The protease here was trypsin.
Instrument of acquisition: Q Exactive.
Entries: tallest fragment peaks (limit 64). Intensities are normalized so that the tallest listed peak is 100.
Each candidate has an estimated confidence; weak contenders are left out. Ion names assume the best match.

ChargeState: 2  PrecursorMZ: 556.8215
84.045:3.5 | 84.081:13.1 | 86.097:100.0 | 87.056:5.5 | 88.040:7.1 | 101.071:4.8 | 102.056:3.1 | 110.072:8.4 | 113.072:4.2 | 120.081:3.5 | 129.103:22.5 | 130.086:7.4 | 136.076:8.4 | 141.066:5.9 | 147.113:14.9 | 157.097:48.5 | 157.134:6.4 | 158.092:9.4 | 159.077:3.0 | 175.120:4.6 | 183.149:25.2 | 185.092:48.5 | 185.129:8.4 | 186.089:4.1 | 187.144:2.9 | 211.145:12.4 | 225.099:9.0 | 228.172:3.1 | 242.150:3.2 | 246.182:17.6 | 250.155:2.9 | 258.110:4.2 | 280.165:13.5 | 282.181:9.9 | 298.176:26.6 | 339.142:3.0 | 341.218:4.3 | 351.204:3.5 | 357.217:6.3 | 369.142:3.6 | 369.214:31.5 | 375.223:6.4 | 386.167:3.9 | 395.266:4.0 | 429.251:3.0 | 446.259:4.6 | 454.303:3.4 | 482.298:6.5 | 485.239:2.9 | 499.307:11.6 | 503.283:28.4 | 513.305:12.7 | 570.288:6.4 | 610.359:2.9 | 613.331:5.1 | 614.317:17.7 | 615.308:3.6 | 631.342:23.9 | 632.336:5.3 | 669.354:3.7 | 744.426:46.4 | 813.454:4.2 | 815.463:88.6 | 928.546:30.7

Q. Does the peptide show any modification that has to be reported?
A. None to report.

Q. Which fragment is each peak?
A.
immonium E-H2O	84.045
immonium K-NH3	84.081
immonium L/I	86.097
immonium Q	101.071
immonium E	102.056
y1-H2O+	129.103
y1-NH3+	130.086
y1+	147.113
a2+	157.097
internal-IA-CO	157.134
internal-QG-CO	158.092
internal-PI-CO	183.149
b2+	185.092
internal-IA	185.129
internal-QG	186.089
internal-PI	211.145
y2-H2O+	228.172
internal-LQ	242.150
y2+	246.182
internal-GAE	258.110
b3-H2O+	280.165
internal-PIA	282.181
b3+	298.176
a4+	341.218
b4-H2O+	351.204
y3-H2O+	357.217
b4+	369.214
y3+	375.223
internal-QGAE	386.167
internal-PIAL	395.266
y4+	446.259
a5+	454.303
b5+	482.298
y5+	503.283
y10++	513.305
b6+	610.359
y6-H2O+	613.331
y6-NH3+	614.317
y6+	631.342
y7+	744.426
y8+	815.463
y9+	928.546

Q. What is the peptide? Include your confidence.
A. SPIALQGAEVK
Probability: 99%

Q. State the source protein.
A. Large ribosomal subunit protein uL6 (rplF, A0AA88Z7M0, Burkholderia cepacia), residues 7 to 17; the same sequence is also encoded elsewhere (other genes: 1).

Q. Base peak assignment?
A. That peak, m/z 86.097, is immonium L/I: the immonium ion of leucine or isoleucine.

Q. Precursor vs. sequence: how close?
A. m/z (calc) = 556.8191; error = +4.2 ppm.

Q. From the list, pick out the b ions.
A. b2, b3, b4, b5 and b6.